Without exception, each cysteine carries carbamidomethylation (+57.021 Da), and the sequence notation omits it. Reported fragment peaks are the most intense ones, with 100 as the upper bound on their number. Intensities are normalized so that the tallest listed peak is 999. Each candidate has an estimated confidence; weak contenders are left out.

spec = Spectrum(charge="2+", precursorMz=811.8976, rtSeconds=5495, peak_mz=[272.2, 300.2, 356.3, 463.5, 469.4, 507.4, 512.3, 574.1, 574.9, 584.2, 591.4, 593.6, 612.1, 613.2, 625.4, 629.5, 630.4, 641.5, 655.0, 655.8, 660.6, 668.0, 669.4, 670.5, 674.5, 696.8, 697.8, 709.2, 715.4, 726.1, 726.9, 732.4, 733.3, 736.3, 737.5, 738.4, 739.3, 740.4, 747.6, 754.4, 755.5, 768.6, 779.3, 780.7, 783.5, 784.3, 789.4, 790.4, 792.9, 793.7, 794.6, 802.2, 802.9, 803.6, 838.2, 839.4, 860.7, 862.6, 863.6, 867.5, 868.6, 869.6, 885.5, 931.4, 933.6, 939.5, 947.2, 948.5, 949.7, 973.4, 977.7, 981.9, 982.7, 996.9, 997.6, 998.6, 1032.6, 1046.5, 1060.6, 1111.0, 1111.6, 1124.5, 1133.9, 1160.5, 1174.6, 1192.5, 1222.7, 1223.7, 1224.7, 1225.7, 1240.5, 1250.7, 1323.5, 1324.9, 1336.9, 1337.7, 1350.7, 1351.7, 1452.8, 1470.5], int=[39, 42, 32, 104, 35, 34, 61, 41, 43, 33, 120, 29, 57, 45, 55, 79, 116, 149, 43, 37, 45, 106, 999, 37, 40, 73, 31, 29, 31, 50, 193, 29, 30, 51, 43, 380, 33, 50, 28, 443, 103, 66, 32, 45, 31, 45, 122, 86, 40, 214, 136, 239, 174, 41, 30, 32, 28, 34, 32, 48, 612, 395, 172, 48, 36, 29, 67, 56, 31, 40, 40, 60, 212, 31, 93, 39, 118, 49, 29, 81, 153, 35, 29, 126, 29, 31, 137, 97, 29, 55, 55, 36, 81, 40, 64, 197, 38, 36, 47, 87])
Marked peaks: 300.2 = y2 +FK[+6.0201] | 463.5 = y3 +Y | 591.4 = y4 +Q | 738.4 = y5 +F | 982.7 = y7 +LM | 1111.6 = y8 +E | 1240.5 = y9 +E | 1337.7 = y10 +P | 669.4 = y10++ | 726.9 = y11++ +D | 512.3 = b5 | 641.5 = b6 +E | 754.4 = b7 +L | 885.5 = b8 +M | 1032.6 = b9 +F | 1160.5 = b10 +Q | 1323.5 = b11 +Y | 1470.5 = b12 +F | 1222.7 = y9-H2O | 867.5 = b8-H2O | 739.3 = y5 isotope | 755.5 = b7 isotope | 1223.7 = y9-H2O isotope
Proposed peptide: LGDPEELMFQYFK[+6.0201] (prob. 99%)
Molecular formula: C70[13C]6H109N15O22S | Precursor mass error: +0.8 ppm | Matched intensity: 45% | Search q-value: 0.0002 | From protein: N-alpha-acetyltransferase 25, NatB auxiliary subunit (Naa25, Q8BWZ3) | Residues: 345-357 | Measured neutral mass: 1621.781 Da

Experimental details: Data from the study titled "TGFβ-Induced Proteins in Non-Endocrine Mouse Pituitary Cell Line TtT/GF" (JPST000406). This sample is of Mus musculus origin. Conditions of this sample: strain: TtT/GF; material: cultured cells; silac mix: vehicle (light) and SB431542 TGFβ receptor I inhibitor (heavy); fraction: fraction 3. Proteolysis: trypsin. Acquired on LTQ Orbitrap. Fragment m/z values are accurate only to about 0.5.